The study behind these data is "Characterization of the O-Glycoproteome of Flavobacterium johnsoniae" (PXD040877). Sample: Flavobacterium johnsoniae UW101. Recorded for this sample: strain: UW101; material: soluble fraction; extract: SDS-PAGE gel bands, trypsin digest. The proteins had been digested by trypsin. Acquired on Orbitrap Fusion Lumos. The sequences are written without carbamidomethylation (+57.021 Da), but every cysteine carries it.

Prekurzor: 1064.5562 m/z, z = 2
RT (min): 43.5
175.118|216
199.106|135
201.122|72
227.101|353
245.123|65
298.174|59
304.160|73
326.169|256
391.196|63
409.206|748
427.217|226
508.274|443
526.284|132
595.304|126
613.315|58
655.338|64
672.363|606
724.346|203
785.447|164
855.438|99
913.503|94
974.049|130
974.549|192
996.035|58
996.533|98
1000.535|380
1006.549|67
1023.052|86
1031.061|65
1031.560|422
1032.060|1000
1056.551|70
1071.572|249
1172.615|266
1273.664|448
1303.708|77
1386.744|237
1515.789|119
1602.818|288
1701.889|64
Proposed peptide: (+26.02)-EAVTVSELTTASQLPASLER
Conf.: highly likely
Not ruled out: none close
Calculated mass: 2127.1059 Da | Explained intensity: 72% | Bonds covered: 15 of 19 | From protein: Glycine dehydrogenase (decarboxylating) (gcvP, A5FMT0) | Position in protein: 442-461 | Taxon: Flavobacterium johnsoniae | Observed mass: 2127.098 Da
Peak identities: [(175.118, "y1"), (199.106, "a2"), (201.122, "internal VT"), (227.101, "b2"), (298.174, "a3"), (304.160, "y2"), (326.169, "b3"), (409.206, "b4-18"), (427.217, "b4"), (508.274, "b5-18"), (526.284, "b5"), (595.304, "b6-18"), (613.315, "b6"), (655.338, "y6-17"), (672.363, "y6"), (724.346, "b7-18"), (785.447, "y7"), (855.438, "b8"), (913.503, "y8"), (1000.535, "y9"), (1071.572, "y10"), (1172.615, "y11"), (1273.664, "y12"), (1386.744, "y13"), (1515.789, "y14"), (1602.818, "y15"), (1701.889, "y16")]